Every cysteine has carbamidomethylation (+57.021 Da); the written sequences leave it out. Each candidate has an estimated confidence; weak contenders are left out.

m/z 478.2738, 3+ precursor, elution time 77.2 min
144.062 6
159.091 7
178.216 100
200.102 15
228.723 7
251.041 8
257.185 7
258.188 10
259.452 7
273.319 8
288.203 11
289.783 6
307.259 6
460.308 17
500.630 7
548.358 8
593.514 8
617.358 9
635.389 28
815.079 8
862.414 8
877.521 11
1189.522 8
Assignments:
- 288.20: y2
- 548.36: y4
- 635.39: y5
- 877.52: y6
- 617.36: y9++
- 200.10: b2
- 159.09: imm W
Sequence: AQLGWK[GG]SFLLR (0.99)
Modified residues: a diglycine remnant of ubiquitin on K6; Theoretical neutral mass: 1431.7987 Da; Cleavages seen: 5 of 10; Protein: RING finger protein 145 (RNF145, Q96MT1); Order taken from the database: A1-Q2, L3-W5, F8-L9, L10-R11

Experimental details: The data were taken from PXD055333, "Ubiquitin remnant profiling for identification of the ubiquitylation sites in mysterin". Sampled organism(s): Homo sapiens. Protease for the digest: trypsin. Peptides were fragmented with HCD and the spectra were recorded on Orbitrap Fusion Lumos.